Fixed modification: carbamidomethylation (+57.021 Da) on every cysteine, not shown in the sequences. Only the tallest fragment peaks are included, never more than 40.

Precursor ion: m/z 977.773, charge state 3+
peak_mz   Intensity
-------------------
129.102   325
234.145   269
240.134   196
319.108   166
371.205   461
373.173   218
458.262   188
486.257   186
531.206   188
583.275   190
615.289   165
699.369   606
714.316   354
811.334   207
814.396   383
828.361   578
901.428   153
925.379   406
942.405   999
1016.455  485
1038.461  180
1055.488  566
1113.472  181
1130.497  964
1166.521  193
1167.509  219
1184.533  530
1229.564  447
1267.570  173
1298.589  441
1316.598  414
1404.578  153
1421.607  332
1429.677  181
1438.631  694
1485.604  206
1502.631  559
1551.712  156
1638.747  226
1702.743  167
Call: KEDINVDSDNVSIGNM[Oxidation]ELNNNNDHSK (firm, 99%)
Elemental formula: C116H187N37O50S
Calculated monoisotopic mass: 2930.2948 Da
Order not fixed by the main ion series: K1-D3, N5-V6, G14-M16, N22-D23, S25-K26
Peak annotations: 129.102 is y1-H2O | 234.145 is y2 | 240.134 is b2-H2O | 319.108 is GNM[Oxidation] internal | 371.205 is y3 | 373.173 is b3 | 458.262 is a4 | 486.257 is b4 | 583.275 is b5-NH3 | 615.289 is b11^2 | 699.369 is b6 | 714.316 is y6 | 811.334 is y7-NH3 | 814.396 is b7 | 828.361 is y7 | 901.428 is b8 | 925.379 is y8-NH3 | 942.405 is y8 | 1016.455 is b9 | 1038.461 is y9-NH3 | 1055.488 is y9 | 1113.472 is b10-NH3 | 1130.497 is b10 | 1166.521 is b21^2 | 1167.509 is y10-NH3 | 1184.533 is y10 | 1229.564 is b11 | 1267.570 is y11-CH4SO | 1298.589 is b12-H2O | 1316.598 is b12 | 1429.677 is b13 | 1438.631 is y13-CH4SO | 1485.604 is y13-NH3 | 1502.631 is y13 | 1551.712 is y14-CH4SO | 1638.747 is y15-CH4SO | 1702.743 is y15

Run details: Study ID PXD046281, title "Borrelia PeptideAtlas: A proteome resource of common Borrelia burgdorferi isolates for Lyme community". Derived from Borreliella burgdorferi. Sample conditions: run type: fraction series; strain: B31-5A4; extract: total proteome, high pH reversed-phase fractionation; fraction: fraction 9.